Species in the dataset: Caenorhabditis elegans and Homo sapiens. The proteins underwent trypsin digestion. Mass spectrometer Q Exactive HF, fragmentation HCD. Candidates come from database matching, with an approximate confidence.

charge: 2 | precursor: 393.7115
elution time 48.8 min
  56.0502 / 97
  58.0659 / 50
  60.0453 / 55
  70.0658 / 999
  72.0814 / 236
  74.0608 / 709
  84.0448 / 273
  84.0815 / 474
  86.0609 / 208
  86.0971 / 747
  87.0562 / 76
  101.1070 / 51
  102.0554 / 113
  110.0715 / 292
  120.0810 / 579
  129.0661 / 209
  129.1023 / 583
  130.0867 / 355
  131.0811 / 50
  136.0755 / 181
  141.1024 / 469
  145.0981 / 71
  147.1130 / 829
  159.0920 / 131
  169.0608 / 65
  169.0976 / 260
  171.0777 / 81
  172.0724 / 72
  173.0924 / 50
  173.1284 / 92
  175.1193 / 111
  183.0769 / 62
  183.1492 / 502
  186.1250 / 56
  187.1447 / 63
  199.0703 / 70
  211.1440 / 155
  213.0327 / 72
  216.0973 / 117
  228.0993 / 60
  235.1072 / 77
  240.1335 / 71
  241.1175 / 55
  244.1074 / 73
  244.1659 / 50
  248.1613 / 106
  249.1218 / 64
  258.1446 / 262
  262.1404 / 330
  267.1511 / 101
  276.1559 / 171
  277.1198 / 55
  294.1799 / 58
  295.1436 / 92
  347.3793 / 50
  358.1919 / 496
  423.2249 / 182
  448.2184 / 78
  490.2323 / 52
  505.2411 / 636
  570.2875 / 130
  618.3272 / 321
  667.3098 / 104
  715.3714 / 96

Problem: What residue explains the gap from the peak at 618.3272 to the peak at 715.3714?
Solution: A difference of 97.0442 is observed; it matches proline (P), residue mass 97.0528.

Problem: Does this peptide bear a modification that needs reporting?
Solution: No, none to report.

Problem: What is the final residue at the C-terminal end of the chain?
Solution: K, lysine.

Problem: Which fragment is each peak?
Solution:
70.0658: imm. P
84.0815: imm. K-NH3
86.0971: imm. L/I
101.1070: imm. K
129.1023: y1-H2O
130.0867: y1-NH3
141.1024: a2
147.1130: y1
159.0920: imm. W
169.0976: b2
183.1492: internal PI-CO
211.1440: internal PI
244.1074: internal GW
262.1404: y2
358.1919: y6++
448.2184: y3
505.2411: y4
618.3272: y5
715.3714: y6

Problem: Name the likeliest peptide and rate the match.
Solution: APIGWDK, near certain

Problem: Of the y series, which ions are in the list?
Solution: y1, y2, y3, y4, y5 and y6.

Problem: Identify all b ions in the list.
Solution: b2.

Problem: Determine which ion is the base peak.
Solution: m/z 70.0658 represents imm. P, namely the immonium ion of proline.

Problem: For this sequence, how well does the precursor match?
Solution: Theoretical m/z 393.7109; mass error +1.6 ppm.